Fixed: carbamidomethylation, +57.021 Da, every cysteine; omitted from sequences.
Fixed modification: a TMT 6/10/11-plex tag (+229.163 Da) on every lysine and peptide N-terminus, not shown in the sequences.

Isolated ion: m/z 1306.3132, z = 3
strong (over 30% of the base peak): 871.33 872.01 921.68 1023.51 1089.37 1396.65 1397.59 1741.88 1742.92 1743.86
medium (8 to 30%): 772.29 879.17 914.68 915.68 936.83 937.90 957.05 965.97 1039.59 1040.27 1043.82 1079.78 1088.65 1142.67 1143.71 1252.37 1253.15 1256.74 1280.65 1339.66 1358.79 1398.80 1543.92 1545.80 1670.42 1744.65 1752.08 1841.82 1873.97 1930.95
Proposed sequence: IAASGGEVEVNTGETEVGFVPTFGPCYLNLYGSPR, very likely
Formula: C172[13C]4H267N42[15N]O56S; Theoretical neutral mass: 3915.9192 Da; Cleavages seen: 9 of 34
Matched peaks:
- 871.33: y15^2+
- 914.68: b8
- 915.68: b8 isotope
- 936.83: b17^2+
- 965.97: b18^2+
- 1043.82: b9
- 1079.78: b20-18^2+
- 1088.65: b20^2+
- 1142.67: b10
- 1143.71: b10 isotope
- 1252.37: y22^2+ or b23-18^2+
- 1256.74: b11
- 1280.65: y23^2+ or b24-18^2+
- 1339.66: y11
- 1396.65: y12
- 1543.92: b14 or y13
- 1741.88: y15
- 1742.92: y15 isotope

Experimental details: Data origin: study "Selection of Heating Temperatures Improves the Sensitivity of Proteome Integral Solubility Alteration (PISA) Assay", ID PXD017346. organism=Homo sapiens. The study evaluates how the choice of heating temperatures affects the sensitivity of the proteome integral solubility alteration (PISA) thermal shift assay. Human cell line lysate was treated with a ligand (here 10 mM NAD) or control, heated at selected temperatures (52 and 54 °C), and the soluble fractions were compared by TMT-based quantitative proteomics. Experimental condition: material: cell line lysate. Proteins were digested with trypsin. The instrument in this experiment was Orbitrap Fusion; ions were fragmented by CID. Fragments were measured at unit resolution, so match them within 0.5 m/z.